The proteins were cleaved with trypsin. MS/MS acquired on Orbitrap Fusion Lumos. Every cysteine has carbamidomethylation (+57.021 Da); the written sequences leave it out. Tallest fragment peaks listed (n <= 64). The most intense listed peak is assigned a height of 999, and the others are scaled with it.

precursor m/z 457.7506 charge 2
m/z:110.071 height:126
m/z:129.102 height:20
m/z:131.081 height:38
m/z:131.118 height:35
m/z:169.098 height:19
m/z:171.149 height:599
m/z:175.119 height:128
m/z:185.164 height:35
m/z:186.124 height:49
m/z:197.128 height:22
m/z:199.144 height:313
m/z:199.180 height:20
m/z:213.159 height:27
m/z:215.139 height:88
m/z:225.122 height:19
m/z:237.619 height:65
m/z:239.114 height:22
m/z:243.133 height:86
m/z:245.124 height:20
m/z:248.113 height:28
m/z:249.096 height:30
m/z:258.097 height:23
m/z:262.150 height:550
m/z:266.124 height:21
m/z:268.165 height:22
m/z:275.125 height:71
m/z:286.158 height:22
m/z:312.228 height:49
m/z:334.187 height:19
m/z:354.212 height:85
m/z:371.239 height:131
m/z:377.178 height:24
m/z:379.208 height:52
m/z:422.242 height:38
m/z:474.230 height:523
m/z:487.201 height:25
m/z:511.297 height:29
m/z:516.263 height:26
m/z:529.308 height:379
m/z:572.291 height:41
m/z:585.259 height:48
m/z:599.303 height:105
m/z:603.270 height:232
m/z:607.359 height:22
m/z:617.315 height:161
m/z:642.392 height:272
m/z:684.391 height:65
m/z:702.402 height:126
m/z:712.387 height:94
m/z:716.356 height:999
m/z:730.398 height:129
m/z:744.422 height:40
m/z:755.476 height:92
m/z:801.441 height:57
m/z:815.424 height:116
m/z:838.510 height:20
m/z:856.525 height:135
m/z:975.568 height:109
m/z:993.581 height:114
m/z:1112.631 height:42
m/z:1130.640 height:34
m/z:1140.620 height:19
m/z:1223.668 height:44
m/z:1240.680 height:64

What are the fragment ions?
| m/z | ion |
|---|---|
| 171.149 | a2 |
| 175.119 | y1 |
| 185.164 | int VL-CO |
| 199.144 | b2 |
| 213.159 | int VL |
| 215.139 | int LE-CO |
| 225.122 | int LE-H2O |
| 237.619 | y4(2+) |
| 243.133 | int LE |
| 245.124 | y2-NH3 |
| 262.150 | y2 |
| 312.228 | b3 |
| 377.178 | y3 |
| 474.230 | y4 |
| 585.259 | y5-H2O |
| 603.270 | y5 |
| 716.356 | y6 |
| 815.424 | y7 |

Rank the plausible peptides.
VVLEPDSR
Match confidence: almost certain, 99%

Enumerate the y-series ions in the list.
y1, y2, y3, y4, y5, y6 and y7.

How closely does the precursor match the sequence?
Theoretical m/z = 457.7507, thus error = -0.3 ppm.